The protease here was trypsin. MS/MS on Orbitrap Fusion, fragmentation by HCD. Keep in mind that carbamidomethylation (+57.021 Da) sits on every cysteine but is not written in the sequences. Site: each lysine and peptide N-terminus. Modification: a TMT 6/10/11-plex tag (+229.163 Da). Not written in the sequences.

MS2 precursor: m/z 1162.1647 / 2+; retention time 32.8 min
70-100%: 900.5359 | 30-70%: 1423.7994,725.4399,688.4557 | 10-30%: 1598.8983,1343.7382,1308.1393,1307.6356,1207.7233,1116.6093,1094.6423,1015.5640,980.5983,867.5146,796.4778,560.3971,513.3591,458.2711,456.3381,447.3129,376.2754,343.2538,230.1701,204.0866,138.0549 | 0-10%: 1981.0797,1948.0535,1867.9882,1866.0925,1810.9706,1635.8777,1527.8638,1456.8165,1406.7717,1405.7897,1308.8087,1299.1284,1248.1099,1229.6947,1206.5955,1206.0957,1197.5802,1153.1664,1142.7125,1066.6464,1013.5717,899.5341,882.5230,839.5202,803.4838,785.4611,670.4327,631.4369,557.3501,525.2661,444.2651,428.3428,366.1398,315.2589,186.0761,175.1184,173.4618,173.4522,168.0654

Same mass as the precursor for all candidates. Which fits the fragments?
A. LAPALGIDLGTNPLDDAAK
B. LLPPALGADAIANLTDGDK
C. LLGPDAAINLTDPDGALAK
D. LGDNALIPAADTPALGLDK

Best fit: C
Matching b and y ions: 7 for A, 6 for B, 29 for C and 6 for D.

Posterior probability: 99%
Ions assigned: y1 = 376.2754; y2 = 447.3129; y3 = 560.3971; y4 = 631.4369; y5 = 688.4557; y6 = 803.4838; y7 = 900.5359; y8 = 1015.5640; y9 = 1116.6093; y10 = 1229.6947; y11 = 1343.7382; y12 = 1456.8165; y13 = 1527.8638; y14 = 1598.8983; y16 = 1810.9706; y17 = 1867.9882; y18 = 1981.0797; b1 = 343.2538; b2 = 456.3381; b3 = 513.3591; b5 = 725.4399; b6 = 796.4778; b7 = 867.5146; b8 = 980.5983; b9 = 1094.6423; b10 = 1207.7233; b12 = 1423.7994; b14 = 1635.8777; b18 = 1948.0535; y7-H2O = 882.5230; b12-H2O = 1405.7897; b12-NH3 = 1406.7717; a1 = 315.2589; a2 = 428.3428; a7 = 839.5202; a9 = 1066.6464; precursor-H2O^2 = 1153.1664; int PDGALA = 525.2661; tag ion = 230.1701